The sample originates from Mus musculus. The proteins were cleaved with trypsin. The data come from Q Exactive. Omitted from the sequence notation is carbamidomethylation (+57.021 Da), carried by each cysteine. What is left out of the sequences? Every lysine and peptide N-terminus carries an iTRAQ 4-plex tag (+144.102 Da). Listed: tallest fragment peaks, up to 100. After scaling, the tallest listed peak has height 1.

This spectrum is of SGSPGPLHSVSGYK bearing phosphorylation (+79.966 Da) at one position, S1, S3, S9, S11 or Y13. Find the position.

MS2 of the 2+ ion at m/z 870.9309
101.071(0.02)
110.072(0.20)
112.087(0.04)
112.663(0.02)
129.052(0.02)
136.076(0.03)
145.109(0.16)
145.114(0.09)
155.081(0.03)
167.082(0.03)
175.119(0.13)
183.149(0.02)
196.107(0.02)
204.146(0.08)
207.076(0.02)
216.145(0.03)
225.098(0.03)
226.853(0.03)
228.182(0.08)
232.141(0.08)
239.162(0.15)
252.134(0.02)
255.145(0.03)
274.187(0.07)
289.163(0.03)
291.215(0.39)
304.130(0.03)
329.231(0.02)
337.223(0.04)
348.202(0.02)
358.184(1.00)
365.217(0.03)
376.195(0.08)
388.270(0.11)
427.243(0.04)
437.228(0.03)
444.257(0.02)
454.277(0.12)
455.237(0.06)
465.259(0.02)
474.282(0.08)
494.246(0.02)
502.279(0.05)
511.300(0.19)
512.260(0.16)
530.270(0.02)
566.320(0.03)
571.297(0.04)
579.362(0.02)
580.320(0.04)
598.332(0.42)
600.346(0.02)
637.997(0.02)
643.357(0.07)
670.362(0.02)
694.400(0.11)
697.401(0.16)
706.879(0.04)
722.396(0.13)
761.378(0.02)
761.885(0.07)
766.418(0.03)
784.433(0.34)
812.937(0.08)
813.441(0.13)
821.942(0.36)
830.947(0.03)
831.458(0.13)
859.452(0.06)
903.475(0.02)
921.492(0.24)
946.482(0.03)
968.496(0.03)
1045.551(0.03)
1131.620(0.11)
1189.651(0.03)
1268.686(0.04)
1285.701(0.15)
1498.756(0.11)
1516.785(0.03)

S3 accounts for b1 at 232.141 and b2 at 289.163, which S1 cannot do. Ion evidence (y6 at 784.433, y7 at 921.492 and y11 at 1285.701) fits S3, not S9. The modification must be on S3, not on S11, to fit y4 at 598.332, y6 at 784.433 and y7 at 921.492. Site = S3; peptide = SGS(+79.97)PGPLHSVSGYK.

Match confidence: 99%
Annotation:
110.07,immonium H
136.08,immonium Y
145.11,whole tag
155.08,int(PG)
204.15,a1
225.10,int(HS)
232.14,b1
252.13,int(PGP)
274.19,y1-NH3
289.16,b2
291.22,y1
348.20,int(PLH)
358.18,b3-H3PO4
365.22,int(PGPL)
454.28,y2
455.24,b4-H3PO4
502.28,int(PGPLH)
511.30,y3
512.26,b5-H3PO4
566.32,y9²⁺
580.32,y4-H2O
598.33,y4
643.36,y11²⁺
697.40,y5
722.40,b7-H3PO4
766.42,y6-H2O
784.43,y6
821.94,precursor-H3PO4²⁺
859.45,b8-H3PO4
903.48,y7-H2O
921.49,y7
946.48,b9-H3PO4
1045.55,b10-H3PO4
1131.62,y9
1268.69,y11-NH3
1285.70,y11